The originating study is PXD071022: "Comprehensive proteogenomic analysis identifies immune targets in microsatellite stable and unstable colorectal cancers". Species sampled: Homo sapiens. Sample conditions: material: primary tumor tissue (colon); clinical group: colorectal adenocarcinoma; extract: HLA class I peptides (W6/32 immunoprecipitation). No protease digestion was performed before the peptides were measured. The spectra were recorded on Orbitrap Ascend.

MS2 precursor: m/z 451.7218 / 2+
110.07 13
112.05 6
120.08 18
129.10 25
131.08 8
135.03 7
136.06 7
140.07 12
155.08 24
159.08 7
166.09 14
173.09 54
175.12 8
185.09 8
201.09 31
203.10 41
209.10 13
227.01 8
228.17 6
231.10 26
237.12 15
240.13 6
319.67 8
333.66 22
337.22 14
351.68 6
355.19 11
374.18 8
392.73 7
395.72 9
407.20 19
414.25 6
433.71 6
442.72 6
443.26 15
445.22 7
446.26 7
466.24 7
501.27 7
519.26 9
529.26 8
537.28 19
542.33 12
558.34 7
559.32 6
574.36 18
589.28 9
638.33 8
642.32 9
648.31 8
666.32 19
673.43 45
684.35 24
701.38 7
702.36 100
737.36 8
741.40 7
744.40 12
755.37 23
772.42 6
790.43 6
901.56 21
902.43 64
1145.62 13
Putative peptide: AEEKAHAF
Confidence in the match: firm
Mods: none
Formula: C40H59N11O13
Theoretical neutral mass: 901.4294 Da
Share of listed intensity explained: 47%
Bond coverage: 5 of 7
Source protein: Plectin (PLEC, Q15149)
Neutral mass: 901.429 Da
Stretches of unproven order: A1-E2, E3-K4
Peak annotations: imm. H at 110.07, imm. F at 120.08, y1+ at 166.09, a2+ at 173.09, b2+ at 201.09, y2+ at 237.12, b6++ at 333.66, y6++ at 351.68, y3+ at 374.18, y7-H2O++ at 407.20, p-H2O++ at 442.72, y4+ at 445.22, EKAH internal at 466.24, b5+ at 529.26, a6+ at 638.33, b6-H2O+ at 648.31, b6+ at 666.32, y6-H2O+ at 684.35, y6+ at 702.36, b7+ at 737.36, p+ at 902.43